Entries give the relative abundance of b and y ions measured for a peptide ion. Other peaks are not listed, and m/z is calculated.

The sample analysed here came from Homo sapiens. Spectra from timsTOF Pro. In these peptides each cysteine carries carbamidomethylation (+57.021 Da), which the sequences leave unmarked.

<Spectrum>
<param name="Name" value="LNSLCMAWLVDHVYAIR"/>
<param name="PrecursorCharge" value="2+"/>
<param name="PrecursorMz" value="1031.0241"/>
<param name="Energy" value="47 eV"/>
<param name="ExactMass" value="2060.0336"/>
<masses>228.134 315.166 359.240 428.250 522.303 588.281 621.372 719.321 758.431 790.359 873.458 972.526 976.438 1085.610 1089.522 1271.690 1342.727 1473.767</masses>
<heights>3398 3654 2820 2629 9999 3525 2820 2243 3589 1794 2307 5385 2179 2051 2949 2372 1922 1538</heights>
<label>"b2" "b3" "y3" "b4" "y4" "b5" "y5" "b6" "y6" "b7" "y7" "y8" "b8" "y9" "b9" "y10" "y11" "y12"</label>
</Spectrum>

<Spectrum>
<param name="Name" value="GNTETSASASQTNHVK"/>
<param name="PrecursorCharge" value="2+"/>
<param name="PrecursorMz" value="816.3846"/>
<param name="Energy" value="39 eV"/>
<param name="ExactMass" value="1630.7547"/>
<masses>246.181 273.119 383.240 402.162 497.283 503.210 598.331 661.279 726.389 748.311 813.421 819.348 884.458 906.380 971.490 1042.528 1129.560 1230.607 1359.650 1386.588</masses>
<heights>5566 7563 4609 1999 9740 1913 6259 3740 870 4609 9999 4521 4348 4433 5912 3825 6171 3479 1999 870</heights>
<label>"y2" "b3" "y3" "b4" "y4" "b5" "y5" "b7" "y6" "b8" "y7" "b9" "y8" "b10" "y9" "y10" "y11" "y12" "y13" "b14"</label>
</Spectrum>

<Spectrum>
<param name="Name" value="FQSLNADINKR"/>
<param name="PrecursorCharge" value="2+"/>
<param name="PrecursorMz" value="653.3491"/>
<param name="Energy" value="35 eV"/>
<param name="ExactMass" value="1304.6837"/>
<masses>276.134 303.214 363.166 417.257 530.341 590.293 645.368 716.405 776.357 830.448 943.532 1030.564 1158.623</masses>
<heights>5317 4873 9999 4177 4431 2468 5698 3164 1393 9491 6899 9682 2088</heights>
<label>"b2" "y2" "b3" "y3" "y4" "b5" "y5" "y6" "b7" "y7" "y8" "y9" "y10"</label>
</Spectrum>